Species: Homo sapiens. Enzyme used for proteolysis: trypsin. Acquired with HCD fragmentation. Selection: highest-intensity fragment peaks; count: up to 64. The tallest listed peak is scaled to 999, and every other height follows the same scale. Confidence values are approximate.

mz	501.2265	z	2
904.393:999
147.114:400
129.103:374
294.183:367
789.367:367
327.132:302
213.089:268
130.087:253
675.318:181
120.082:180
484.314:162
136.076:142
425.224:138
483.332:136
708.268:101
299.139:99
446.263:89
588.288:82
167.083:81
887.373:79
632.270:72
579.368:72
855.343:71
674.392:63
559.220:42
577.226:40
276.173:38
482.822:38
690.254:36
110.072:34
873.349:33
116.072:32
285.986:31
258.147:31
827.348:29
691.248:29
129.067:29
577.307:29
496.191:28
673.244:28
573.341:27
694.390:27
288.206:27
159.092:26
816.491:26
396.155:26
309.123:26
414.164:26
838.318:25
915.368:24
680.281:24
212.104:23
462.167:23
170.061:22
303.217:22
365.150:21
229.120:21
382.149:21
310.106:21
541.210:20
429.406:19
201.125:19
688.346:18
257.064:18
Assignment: PN(+0.98)NSYMFK (prob. 99%)
PTMs: deamidation on N2
Formula: C45H64N10O14S
Calculated monoisotopic mass: 1000.4324 Da
Precursor error: +6.0 ppm
Matched intensity: 78%
Bonds covered: 7 of 7
Stretches of unproven order: none
Identified fragments: 147.114 y1 | 294.183 y2 | 425.224 y3 | 588.288 y4 | 675.318 y5 | 789.367 y6 | 904.393 y7 | 213.089 b2 | 327.132 b3 | 414.164 b4 | 577.226 b5 | 708.268 b6 | 855.343 b7 | 129.103 y1-H2O | 130.087 y1-NH3 | 276.173 y2-H2O | 887.373 y7-NH3 | 309.123 b3-H2O | 310.106 b3-NH3 | 396.155 b4-H2O | 559.220 b5-H2O | 690.254 b6-H2O | 691.248 b6-NH3 | 838.318 b7-NH3 | 299.139 a3 | 827.348 a7 | 365.150 int. NSY | 496.191 int. NSYM | 120.082 immonium F | 136.076 immonium Y